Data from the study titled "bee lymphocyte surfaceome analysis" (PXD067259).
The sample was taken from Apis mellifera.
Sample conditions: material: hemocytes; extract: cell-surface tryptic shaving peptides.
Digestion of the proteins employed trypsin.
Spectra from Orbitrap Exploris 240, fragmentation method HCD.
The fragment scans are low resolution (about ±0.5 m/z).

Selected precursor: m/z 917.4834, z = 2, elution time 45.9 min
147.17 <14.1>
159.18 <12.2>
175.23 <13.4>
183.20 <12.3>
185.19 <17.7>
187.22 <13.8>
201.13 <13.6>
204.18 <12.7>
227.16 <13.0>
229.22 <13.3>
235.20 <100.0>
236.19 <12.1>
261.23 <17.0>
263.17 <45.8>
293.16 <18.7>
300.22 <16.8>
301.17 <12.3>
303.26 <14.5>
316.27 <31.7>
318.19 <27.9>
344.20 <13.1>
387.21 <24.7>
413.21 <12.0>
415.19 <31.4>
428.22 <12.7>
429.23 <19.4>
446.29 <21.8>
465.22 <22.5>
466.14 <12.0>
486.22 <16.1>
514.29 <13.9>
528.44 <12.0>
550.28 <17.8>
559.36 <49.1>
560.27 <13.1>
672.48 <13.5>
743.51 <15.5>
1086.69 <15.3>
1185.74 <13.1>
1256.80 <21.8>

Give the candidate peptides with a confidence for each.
{"YVSDIAVDDIAILQGNK": 0.99}

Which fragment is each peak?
{"147.17": "y1", "235.20": "a2", "261.23": "y2", "263.17": "b2", "300.22": "y3-H2O", "318.19": "y3", "428.22": "y4-H2O", "429.23": "y4-NH3", "446.29": "y4", "465.22": "b4", "550.28": "a5", "559.36": "y5", "672.48": "y6", "743.51": "y7", "1086.69": "y10", "1185.74": "y11", "1256.80": "y12"}

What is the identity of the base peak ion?
m/z 235.20, ion a2, the first 2 residues (YV), charge 1+, minus CO.

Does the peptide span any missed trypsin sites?
Missed sites: 0.

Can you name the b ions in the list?
b2 and b4.